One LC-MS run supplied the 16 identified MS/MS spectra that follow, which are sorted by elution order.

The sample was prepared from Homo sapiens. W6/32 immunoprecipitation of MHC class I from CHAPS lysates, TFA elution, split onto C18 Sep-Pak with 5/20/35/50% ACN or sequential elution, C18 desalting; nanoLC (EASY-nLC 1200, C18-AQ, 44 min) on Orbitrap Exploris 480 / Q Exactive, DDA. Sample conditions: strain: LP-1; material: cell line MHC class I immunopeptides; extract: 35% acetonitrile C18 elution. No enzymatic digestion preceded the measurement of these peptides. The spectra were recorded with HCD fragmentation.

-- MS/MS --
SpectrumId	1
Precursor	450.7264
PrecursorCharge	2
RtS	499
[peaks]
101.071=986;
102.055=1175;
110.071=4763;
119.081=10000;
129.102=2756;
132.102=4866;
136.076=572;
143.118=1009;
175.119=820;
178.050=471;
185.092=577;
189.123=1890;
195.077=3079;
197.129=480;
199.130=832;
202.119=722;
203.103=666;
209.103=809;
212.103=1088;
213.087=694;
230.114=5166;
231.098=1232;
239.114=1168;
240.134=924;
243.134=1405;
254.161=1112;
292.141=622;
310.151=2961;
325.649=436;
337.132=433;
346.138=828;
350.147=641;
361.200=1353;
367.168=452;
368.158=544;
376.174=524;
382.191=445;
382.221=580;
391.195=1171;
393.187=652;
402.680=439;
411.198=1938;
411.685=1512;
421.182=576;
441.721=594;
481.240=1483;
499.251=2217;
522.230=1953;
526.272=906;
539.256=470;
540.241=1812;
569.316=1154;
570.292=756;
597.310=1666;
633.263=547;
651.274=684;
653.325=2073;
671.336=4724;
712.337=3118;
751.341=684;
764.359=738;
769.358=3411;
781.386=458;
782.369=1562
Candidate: TQTAHTEL (0.99)
Explained peaks:
230.114 b2
132.102 y1
110.071 immonium H
671.336 y6
310.151 internal TAH
499.251 y4
653.325 y6-H2O
522.230 b5-NH3
411.198 internal TAHT
782.369 y7-NH3
481.240 y4-H2O
243.134 y2-H2O
231.098 internal TE
102.055 immonium E
391.195 y7-H2O++
239.114 internal HT
212.103 b2-H2O
101.071 immonium Q
209.103 internal AH
570.292 y5
202.119 a2
213.087 b2-NH3
751.341 b7-H2O
203.103 internal TE-CO
350.147 internal HTE-H2O
292.141 internal TAH-H2O
441.721 prec-H2O++
368.158 internal HTE
376.174 b7-H2O++
539.256 b5
781.386 y7-H2O

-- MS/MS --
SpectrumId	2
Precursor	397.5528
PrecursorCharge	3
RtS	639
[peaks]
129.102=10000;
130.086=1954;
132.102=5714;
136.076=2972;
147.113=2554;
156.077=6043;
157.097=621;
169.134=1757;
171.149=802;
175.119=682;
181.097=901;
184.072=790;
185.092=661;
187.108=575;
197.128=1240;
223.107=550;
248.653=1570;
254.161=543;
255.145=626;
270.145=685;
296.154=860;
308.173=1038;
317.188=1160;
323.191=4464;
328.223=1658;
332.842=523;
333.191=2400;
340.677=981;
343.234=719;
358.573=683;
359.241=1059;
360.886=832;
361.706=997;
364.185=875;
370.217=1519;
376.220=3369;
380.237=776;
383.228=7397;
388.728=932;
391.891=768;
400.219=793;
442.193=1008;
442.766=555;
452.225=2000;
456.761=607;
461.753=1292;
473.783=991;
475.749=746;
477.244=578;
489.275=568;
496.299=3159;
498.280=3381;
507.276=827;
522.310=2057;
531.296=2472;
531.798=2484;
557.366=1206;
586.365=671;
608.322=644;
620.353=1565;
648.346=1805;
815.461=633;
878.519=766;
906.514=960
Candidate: M[Oxidation]PSSSKTKPVL (0.90)
Explained peaks:
132.102 y1
376.220 prec-CH4SO+++
522.310 y10++
328.223 y3
557.366 y5
442.193 b5-CH4SO
473.783 y9++
181.097 b2-CH4SO
343.234 y6++

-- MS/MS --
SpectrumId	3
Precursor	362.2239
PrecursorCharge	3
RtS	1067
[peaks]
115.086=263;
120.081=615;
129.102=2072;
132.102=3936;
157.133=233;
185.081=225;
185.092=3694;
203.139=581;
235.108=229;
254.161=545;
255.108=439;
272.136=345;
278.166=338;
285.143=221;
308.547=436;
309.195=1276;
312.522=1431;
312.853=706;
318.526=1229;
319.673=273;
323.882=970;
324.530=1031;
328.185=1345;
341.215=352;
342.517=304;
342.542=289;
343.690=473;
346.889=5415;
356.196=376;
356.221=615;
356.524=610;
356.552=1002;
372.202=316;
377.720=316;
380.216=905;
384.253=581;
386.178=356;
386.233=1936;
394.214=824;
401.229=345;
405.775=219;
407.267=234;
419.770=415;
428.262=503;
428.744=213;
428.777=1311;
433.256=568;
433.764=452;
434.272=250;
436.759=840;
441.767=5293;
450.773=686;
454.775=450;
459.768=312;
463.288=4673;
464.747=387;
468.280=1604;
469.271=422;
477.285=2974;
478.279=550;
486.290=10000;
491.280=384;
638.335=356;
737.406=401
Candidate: DRNLRVKAL (0.99)
Explained peaks:
441.767 b7++
132.102 y1
477.285 b8++
468.280 b8-H2O++
328.185 b5++
356.552 prec-NH3+++
323.882 y8+++
356.221 prec-H2O+++
203.139 y2
433.256 b7-NH3++
255.108 b2-NH3
737.406 b6-NH3
386.178 b3
638.335 b5-NH3
272.136 b2
377.720 b6++
319.673 b5-NH3++
407.267 y7++
185.081 b3-NH3++

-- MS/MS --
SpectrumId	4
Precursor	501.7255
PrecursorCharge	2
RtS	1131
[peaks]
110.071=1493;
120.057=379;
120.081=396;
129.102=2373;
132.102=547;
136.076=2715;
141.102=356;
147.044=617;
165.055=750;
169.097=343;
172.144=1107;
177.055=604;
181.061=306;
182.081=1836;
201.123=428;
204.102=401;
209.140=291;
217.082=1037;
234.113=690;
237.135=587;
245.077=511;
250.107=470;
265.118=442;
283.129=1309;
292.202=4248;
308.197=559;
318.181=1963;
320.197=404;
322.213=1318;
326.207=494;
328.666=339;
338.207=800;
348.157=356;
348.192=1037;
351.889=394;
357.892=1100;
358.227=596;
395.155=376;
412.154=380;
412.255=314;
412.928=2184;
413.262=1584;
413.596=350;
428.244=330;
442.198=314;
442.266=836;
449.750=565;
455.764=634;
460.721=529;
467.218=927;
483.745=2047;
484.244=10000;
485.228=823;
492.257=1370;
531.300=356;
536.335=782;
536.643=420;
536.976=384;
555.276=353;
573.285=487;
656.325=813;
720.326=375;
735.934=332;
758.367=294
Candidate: DEKSIM[Oxidation]TY (0.99)
Explained peaks:
136.076 immonium Y
182.081 y1
283.129 y2
217.082 a2
656.325 b6-CH4SO
245.077 b2
573.285 b5
265.118 y2-H2O
412.154 y3-H2O
720.326 b6
555.276 b5-H2O
442.198 b4-H2O
758.367 y6

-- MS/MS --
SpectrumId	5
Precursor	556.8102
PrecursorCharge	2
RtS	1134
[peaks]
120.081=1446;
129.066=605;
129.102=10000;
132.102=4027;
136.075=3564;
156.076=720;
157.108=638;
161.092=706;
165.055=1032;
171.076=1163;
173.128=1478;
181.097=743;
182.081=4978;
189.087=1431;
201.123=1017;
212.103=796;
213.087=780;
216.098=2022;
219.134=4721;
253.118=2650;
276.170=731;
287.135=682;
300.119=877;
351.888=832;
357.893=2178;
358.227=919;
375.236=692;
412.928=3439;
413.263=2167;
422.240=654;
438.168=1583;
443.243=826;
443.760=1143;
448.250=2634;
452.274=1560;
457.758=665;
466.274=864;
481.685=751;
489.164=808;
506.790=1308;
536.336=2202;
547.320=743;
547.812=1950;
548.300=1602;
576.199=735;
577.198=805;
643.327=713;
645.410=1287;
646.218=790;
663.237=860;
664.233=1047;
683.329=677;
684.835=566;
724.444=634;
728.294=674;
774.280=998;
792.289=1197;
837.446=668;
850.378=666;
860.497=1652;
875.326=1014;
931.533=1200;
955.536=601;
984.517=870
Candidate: KFKQISQAY (0.99)
Explained peaks:
182.081 y1
136.075 immonium Y
253.118 y2
860.497 b7
548.300 prec-NH3++
120.081 immonium F
645.410 b5
931.533 b8
984.517 y8
466.274 b8++
276.170 b2
287.135 internal SQA
837.446 y7
457.758 b8-NH3++
422.240 b7-NH3++

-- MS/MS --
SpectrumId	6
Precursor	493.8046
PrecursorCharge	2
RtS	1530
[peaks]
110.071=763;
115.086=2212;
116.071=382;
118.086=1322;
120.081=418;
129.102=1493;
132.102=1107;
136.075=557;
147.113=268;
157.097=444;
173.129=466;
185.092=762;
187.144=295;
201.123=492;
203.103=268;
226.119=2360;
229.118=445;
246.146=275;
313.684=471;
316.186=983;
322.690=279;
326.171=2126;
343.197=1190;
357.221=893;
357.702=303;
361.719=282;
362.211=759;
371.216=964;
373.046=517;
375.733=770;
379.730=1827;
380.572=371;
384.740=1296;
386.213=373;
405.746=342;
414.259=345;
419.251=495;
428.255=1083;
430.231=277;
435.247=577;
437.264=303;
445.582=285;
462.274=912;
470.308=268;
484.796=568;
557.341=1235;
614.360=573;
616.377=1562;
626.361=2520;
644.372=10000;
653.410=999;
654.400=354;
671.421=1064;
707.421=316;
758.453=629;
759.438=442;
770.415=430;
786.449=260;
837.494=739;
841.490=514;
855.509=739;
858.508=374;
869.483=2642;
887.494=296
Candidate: KVRLSSPSI (0.99)
Explained peaks:
384.740 b7++
132.102 y1
428.255 b8++
671.421 b6
653.410 b6-H2O
316.186 y3
371.216 y7-H2O++
375.733 b7-H2O++
837.494 b8-H2O
855.509 b8
484.796 prec-H2O++
841.490 y8-NH3
419.251 b8-H2O++
201.123 y2-H2O
759.438 y7
858.508 y8
654.400 b6-NH3

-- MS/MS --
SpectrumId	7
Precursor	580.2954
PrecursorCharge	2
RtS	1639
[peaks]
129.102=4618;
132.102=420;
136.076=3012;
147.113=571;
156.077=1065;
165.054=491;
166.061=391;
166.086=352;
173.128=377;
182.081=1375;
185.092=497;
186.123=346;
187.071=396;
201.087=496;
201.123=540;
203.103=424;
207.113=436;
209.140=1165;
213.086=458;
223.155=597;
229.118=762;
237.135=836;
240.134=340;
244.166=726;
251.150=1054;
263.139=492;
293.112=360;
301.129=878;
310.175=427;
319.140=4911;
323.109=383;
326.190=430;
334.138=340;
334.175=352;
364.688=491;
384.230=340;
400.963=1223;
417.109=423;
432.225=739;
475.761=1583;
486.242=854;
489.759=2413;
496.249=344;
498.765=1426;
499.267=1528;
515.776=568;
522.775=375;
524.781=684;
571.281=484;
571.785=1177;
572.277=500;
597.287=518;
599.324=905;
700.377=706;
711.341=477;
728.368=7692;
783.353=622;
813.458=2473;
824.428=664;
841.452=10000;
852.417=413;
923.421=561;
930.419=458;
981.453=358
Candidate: RTNNIELHY (0.99)
Explained peaks:
841.452 b7
728.368 b6
319.140 y2
136.076 immonium Y
813.458 a7
489.759 b8++
182.081 y1
571.785 prec-NH3++
251.150 internal LH
599.324 b5
301.129 y2-H2O
486.242 b4
432.225 y3
700.377 a6
824.428 b7-NH3
223.155 internal LH-CO
364.688 b6++
711.341 b6-NH3

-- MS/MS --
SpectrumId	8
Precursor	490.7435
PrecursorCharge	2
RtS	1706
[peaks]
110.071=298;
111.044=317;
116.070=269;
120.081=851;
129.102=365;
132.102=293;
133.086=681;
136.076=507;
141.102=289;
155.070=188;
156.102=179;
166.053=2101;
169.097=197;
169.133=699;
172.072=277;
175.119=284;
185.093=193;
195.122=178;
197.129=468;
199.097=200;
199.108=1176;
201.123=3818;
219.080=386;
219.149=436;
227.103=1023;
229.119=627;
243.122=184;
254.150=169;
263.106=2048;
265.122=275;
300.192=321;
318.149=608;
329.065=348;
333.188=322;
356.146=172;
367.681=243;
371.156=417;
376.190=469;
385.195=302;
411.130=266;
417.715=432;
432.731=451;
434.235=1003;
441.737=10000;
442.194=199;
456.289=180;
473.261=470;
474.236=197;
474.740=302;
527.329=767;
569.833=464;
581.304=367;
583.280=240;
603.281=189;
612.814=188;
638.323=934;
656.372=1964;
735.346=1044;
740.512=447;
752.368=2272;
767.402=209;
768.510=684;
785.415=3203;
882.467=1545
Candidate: DINGFTTGR (0.99)
Explained peaks:
201.123 a2
752.368 y7
735.346 y7-NH3
434.235 y4
638.323 y6
120.081 immonium F
229.119 b2
581.304 y5
333.188 y3
175.119 y1
367.681 y7-H2O++

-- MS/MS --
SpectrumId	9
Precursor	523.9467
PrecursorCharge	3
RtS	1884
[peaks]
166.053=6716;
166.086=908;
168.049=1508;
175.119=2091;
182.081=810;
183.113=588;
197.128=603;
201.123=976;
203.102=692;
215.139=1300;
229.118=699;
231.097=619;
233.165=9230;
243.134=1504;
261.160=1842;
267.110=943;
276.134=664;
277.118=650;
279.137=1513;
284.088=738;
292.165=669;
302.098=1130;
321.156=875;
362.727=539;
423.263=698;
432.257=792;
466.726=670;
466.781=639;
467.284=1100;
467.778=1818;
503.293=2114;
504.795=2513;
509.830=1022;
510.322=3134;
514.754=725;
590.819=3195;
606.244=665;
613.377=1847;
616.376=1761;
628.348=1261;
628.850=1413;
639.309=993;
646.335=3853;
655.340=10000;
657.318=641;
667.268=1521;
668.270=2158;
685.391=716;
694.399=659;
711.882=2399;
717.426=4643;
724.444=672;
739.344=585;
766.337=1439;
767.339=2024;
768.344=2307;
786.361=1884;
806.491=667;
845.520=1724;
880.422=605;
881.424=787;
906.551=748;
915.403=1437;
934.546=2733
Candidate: FIEGDYKTIAKER (0.99)
Explained peaks:
655.340 y11++
233.165 a2
717.426 y6
646.335 y11-H2O++
590.819 y10++
504.795 y8++
711.882 y12++
503.293 y4
175.119 y1
261.160 b2
616.376 y5
845.520 y7
243.134 internal IE
215.139 internal TI
302.098 internal EGD
432.257 y3
284.088 internal EGD-H2O
423.263 y7++
292.165 internal YK
197.128 internal TI-H2O

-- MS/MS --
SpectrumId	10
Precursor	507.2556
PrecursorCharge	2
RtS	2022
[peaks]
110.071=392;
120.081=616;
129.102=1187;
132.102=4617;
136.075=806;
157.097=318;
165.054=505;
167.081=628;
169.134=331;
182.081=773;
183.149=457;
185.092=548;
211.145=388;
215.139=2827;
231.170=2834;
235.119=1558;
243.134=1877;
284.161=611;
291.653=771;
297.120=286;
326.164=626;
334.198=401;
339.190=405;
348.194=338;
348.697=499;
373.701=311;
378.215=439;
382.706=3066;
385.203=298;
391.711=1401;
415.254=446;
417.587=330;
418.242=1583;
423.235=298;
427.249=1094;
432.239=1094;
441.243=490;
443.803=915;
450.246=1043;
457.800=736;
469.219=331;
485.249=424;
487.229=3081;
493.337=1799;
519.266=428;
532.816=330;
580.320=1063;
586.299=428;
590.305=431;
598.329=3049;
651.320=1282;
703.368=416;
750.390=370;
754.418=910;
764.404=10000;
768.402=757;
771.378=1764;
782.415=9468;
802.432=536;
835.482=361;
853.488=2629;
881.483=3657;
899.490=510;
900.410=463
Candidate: LEANVPHAY (0.99)
Explained peaks:
487.229 y4
215.139 a2
243.134 b2
771.378 y7
136.075 immonium Y
182.081 y1
586.299 y5
110.071 immonium H
469.219 y4-H2O

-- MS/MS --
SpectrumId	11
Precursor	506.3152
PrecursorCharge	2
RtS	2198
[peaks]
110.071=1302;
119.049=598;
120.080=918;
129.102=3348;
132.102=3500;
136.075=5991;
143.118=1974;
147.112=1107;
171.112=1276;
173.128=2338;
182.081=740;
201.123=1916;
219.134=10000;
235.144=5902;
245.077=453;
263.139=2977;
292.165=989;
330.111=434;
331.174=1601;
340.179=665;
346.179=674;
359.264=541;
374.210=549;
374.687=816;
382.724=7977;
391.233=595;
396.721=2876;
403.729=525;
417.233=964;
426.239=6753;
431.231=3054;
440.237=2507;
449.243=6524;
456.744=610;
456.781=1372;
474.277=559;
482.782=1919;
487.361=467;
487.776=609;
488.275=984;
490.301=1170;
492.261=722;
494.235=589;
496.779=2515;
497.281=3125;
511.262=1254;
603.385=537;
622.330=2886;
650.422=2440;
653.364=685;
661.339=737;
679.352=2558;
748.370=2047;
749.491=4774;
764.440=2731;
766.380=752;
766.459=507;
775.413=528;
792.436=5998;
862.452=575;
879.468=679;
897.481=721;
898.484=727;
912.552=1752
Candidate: VYVYKVLK (0.99)
Explained peaks:
136.075 immonium Y
235.144 a2
749.491 y6
129.102 y1-H2O
263.139 b2
650.422 y5
912.552 y7
456.781 y7++
490.301 internal VYKV
147.112 y1
653.364 b5
391.233 internal VYK
359.264 y3
487.361 y4

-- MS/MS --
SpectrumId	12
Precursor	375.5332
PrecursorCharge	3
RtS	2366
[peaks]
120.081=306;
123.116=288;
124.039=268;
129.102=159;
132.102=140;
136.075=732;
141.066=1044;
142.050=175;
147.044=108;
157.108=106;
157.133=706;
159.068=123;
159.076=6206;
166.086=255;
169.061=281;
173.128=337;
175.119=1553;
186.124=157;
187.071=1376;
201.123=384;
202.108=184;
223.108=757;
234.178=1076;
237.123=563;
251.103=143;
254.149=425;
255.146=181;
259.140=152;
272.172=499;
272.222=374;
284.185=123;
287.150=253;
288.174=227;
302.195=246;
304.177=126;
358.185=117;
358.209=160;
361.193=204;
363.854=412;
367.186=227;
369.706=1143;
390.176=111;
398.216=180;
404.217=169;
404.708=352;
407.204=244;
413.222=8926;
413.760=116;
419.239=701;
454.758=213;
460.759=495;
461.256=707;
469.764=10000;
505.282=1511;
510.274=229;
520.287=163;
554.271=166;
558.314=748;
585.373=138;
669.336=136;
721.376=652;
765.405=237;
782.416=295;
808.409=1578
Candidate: DAISYRFPR (0.99)
Explained peaks:
469.764 y7++
413.222 y6++
159.076 a2
808.409 y6-NH3
175.119 y1
505.282 y8++
187.071 b2
369.706 y5++
223.108 internal SY-CO
558.314 y4-NH3
136.075 immonium Y
419.239 y3
721.376 y5-NH3
272.172 y2
460.759 y7-H2O++
201.123 internal IS
404.708 y6-NH3++
173.128 internal IS-CO
120.081 immonium F
169.061 b2-H2O
407.204 internal SYR
288.174 y4++
361.193 y5-NH3++
255.146 y2-NH3
404.217 y6-H2O++
554.271 internal SYRF
520.287 internal ISYR
251.103 internal SY
304.177 internal RF
157.108 y1-H2O

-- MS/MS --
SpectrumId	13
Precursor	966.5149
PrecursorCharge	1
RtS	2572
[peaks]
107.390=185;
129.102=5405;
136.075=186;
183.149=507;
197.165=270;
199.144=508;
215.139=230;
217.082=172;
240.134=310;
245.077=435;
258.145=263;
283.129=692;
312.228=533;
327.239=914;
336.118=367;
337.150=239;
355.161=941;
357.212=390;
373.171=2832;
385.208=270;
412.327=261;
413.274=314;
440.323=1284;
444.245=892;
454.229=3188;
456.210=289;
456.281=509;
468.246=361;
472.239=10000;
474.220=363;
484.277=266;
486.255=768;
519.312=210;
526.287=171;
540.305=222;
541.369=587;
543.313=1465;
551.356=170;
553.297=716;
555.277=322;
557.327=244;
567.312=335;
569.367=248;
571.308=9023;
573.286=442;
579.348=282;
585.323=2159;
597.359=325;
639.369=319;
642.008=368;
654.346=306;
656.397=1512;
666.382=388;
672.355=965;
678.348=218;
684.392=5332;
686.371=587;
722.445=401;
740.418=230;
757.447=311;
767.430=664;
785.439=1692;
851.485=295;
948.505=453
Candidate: DEKVVITY (0.99)
Explained peaks:
472.239 b4
571.308 b5
684.392 b6
454.229 b4-H2O
373.171 b3
785.439 b7
656.397 a6
543.313 a5
440.323 internal KVVI
327.239 internal KVV
444.245 a4
553.297 b5-H2O
283.129 y2
767.430 b7-H2O
312.228 internal VVI
456.281 internal EKVV
199.144 internal VV
948.505 prec-H2O
245.077 b2
722.445 y6
357.212 internal EKV
666.382 b6-H2O
413.274 internal VVIT
757.447 a7
240.134 internal EK-H2O
851.485 y7
258.145 internal EK
215.139 internal IT
136.075 immonium Y
217.082 a2

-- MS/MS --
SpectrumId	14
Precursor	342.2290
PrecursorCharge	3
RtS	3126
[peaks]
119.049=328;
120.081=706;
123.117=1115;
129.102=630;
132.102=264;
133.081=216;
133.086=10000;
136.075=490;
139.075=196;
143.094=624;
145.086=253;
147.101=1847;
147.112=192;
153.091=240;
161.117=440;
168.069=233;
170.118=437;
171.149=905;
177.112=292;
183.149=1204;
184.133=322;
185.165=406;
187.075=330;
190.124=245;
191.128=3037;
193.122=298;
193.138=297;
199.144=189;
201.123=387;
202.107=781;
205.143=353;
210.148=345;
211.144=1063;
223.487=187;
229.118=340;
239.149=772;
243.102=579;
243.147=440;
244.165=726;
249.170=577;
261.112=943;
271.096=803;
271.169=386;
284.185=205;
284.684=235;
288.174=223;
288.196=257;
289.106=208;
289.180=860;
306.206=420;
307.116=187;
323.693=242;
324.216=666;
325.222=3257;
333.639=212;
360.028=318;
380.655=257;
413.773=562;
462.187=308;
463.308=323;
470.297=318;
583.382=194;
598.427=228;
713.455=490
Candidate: VVLDKLLPK (0.90)
Explained peaks:
171.149 a2
244.165 y2
129.102 y1-H2O
413.773 y7++
713.455 y6
463.308 y8++
598.427 y5
147.112 y1
199.144 b2

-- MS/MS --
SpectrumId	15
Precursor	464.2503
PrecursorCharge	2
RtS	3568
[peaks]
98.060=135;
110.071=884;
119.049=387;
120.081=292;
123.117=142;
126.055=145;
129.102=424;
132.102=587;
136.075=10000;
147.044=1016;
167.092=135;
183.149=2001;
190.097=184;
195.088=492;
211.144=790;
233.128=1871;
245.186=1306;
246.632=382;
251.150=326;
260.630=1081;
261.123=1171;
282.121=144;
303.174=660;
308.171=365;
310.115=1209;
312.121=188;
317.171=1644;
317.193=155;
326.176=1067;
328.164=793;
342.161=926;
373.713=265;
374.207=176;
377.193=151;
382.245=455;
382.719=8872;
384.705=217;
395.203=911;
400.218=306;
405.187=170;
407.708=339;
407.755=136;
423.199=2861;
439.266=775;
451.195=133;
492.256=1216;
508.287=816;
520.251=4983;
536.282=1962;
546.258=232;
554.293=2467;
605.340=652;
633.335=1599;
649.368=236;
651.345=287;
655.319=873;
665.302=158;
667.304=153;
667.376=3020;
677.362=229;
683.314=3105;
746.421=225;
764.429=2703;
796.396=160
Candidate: YPLDGHIL (0.99)
Explained peaks:
136.075 immonium Y
382.719 y7++
520.251 internal PLDGH
683.314 b6
667.376 y6
423.199 internal LDGH
764.429 y7
554.293 y5
183.149 internal PL-CO
536.282 y5-H2O
233.128 a2
633.335 internal PLDGHI
245.186 y2
310.115 internal DGH
261.123 b2
342.161 b6++
110.071 immonium H
655.319 a6
211.144 internal PL
439.266 y4
132.102 y1
195.088 internal GH
382.245 y3
308.171 internal GHI
251.150 internal HI
373.713 y7-H2O++
649.368 y6-H2O
546.258 b5
746.421 y7-H2O
374.207 b3
796.396 b7
665.302 b6-H2O
167.092 internal GH-CO

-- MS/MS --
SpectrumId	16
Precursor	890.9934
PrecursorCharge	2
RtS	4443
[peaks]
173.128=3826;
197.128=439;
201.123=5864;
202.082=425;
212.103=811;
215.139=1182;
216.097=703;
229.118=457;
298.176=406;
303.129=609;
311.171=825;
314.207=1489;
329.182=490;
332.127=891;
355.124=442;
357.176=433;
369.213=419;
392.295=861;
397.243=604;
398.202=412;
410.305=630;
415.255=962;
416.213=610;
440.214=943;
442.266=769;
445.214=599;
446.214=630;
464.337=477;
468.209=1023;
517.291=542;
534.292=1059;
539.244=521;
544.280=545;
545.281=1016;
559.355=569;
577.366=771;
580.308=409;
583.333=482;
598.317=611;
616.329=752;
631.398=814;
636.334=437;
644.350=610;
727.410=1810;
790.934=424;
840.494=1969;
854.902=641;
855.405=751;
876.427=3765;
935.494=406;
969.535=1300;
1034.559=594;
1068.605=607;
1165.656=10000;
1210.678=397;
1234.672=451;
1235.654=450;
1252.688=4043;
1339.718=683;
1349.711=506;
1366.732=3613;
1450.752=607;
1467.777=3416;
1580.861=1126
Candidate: TVLTNSPVELREPNVL (0.99)
Explained peaks:
1165.656 y10
201.123 b2
1252.688 y11
173.128 a2
1366.732 y12
1467.777 y13
840.494 y7
727.410 y6
314.207 b3
969.535 y8
215.139 internal LT
1580.861 y14
415.255 b4
440.214 internal EPNV
311.171 internal PNV
212.103 internal PN
442.266 y4
616.329 b6
216.097 internal TN
1339.718 b12
598.317 b6-H2O
416.213 internal LTNS
303.129 internal TNS
1068.605 y9
1450.752 y13-NH3
397.243 b4-H2O
1349.711 y12-NH3
329.182 internal LTN
583.333 y10++
229.118 internal VE
1234.672 y11-H2O
1235.654 y11-NH3
197.128 internal PV
202.082 internal NS
790.934 y14++
398.202 internal NSPV
1210.678 b11